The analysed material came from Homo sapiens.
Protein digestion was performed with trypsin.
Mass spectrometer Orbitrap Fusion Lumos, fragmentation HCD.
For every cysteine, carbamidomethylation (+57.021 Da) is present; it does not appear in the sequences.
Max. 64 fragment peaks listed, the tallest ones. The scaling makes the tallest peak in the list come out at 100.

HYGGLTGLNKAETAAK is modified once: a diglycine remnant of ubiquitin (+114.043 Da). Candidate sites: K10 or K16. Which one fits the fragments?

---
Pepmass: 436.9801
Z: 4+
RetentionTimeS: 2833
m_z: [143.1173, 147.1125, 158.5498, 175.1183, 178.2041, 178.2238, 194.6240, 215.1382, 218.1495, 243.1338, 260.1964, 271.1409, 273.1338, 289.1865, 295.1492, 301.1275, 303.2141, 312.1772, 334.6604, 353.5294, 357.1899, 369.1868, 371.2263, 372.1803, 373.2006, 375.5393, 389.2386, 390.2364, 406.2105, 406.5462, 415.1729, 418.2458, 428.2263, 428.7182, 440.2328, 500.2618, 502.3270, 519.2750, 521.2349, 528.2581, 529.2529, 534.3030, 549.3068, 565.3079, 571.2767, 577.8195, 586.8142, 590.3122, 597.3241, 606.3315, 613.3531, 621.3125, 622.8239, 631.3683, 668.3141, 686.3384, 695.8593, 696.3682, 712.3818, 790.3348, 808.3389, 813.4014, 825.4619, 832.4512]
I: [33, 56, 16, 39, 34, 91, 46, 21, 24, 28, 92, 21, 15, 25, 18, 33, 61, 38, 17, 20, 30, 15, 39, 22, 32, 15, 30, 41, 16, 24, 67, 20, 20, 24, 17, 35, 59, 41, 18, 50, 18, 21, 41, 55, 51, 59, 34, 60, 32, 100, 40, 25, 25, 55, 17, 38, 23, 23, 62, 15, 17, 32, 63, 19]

Putting the modification on K10 matches y1 at 147.1125, y5 at 519.2750 and y6 at 590.3122; putting it on K16 does not. Modified at K10: HYGGLTGLNK(+114.04)AETAAK.

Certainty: almost certain, 99%
Explained peaks: y1 = 147.1125, y2 = 218.1495, a2 = 273.1338, y3 = 289.1865, b2 = 301.1275, b7-18^2+ = 334.6604, y4 = 390.2364, y11^3+ = 406.5462, b4 = 415.1729, int(NK(+114.04)A) = 428.2263, a5 = 500.2618, y5 = 519.2750, b5 = 528.2581, y6 = 590.3122, b7-18 = 668.3141, y7 = 832.4512